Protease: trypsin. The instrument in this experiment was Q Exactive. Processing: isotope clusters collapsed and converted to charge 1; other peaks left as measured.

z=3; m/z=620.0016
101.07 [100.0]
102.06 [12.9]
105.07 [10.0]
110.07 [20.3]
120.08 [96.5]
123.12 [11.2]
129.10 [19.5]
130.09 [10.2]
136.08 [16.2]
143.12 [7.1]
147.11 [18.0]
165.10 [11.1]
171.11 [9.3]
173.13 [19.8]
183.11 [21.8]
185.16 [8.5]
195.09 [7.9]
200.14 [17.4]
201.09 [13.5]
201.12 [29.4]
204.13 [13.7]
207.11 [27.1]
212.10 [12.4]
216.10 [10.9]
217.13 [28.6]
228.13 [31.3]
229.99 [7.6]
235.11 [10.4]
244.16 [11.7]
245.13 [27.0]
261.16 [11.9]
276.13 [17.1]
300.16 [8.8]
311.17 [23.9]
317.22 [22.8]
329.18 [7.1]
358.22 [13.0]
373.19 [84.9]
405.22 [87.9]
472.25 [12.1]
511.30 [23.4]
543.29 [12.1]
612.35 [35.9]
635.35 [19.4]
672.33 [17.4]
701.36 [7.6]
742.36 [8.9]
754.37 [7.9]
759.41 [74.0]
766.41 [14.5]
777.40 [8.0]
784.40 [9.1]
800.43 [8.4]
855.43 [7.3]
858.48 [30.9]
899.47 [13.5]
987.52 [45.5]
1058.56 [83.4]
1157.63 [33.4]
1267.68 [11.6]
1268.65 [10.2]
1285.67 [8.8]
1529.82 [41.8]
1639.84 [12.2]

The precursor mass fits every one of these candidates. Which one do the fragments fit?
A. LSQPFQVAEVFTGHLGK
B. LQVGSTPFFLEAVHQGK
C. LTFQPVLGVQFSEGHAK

A - LSQPFQVAEVFTGHLGK. b and y ions matched: 15 for A, 2 for B and 1 for C.

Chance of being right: 99%
Annotation: 101.07 Imm-Q, 102.06 Imm-E, 110.07 Imm-H, 120.08 Imm-F, 129.10 y_1-H2O, 130.09 y_1-NH3, 143.12 internal VA-CO, 147.11 y_1, 171.11 internal VA, 173.13 a_2, 183.11 b_2-H2O, 195.09 internal GH, 200.14 internal QV-CO, 201.09 internal AE, 201.12 b_2, 204.13 y_2, 216.10 internal SQ, 217.13 internal PF-CO, 228.13 internal QV, 245.13 internal PF, 276.13 internal FQ, 300.16 internal VAE, 311.17 b_3-H2O, 317.22 y_3, 329.18 b_3, 373.19 internal QPF, 472.25 internal PFQV, 511.30 y_5, 612.35 y_6, 672.33 internal PFQVAE, 701.36 b_6, 759.41 y_7, 800.43 b_7, 858.48 y_8, 987.52 y_9, 1058.56 y_10, 1157.63 y_11, 1267.68 y_12-H2O, 1268.65 y_12-NH3, 1529.82 y_14, 1639.84 y_15-H2O